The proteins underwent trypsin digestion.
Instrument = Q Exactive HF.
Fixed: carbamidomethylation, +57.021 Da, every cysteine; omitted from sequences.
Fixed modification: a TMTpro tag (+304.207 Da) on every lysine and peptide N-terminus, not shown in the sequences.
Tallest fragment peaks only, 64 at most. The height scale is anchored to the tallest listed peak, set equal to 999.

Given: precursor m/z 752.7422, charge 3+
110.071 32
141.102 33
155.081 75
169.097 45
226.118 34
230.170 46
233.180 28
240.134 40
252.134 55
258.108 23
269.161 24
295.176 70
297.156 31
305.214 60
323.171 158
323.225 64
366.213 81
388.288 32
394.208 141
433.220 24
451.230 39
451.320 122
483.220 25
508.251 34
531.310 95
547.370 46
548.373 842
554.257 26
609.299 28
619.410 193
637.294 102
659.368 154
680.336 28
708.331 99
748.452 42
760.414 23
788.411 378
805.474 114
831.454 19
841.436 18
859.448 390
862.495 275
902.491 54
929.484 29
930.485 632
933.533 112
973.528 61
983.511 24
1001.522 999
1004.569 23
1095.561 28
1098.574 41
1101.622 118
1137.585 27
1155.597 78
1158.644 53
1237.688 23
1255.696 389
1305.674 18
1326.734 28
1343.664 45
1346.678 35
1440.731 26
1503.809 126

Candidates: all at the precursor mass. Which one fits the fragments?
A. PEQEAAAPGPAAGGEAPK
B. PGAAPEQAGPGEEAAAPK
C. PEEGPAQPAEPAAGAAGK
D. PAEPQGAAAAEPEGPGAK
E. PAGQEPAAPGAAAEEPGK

(A)

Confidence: 99%
What each peak is:
b7 1001.522
y2 548.373
b6 930.485
b5 859.448
y11 1255.696
b4 788.411
y6 862.495
y3 619.410
int APGP 323.171
b3 659.368
int PGPAA 394.208
y1 451.320
y9 1101.622
y5 805.474
y7 933.533
b2 531.310
y4-NH3^2 366.213
b9 1155.597
int PG 155.081
a7 973.528
tag ion 305.214
int PGP 252.134
a6 902.491
y10 1158.644
int AP 169.097
y4 748.452
b8 1098.574
int AAP 240.134
int PGPAAG 451.230
int APG 226.118
int AP-CO 141.102
int AAPG 297.156
y12 1326.734
b9-H2O 1137.585
int PAAGGE 483.220
b7-H2O 983.511
int EQ 258.108
y11-H2O 1237.688
y8 1004.569
a4 760.414
a5 831.454
b11-H2O 1305.674
b5-H2O 841.436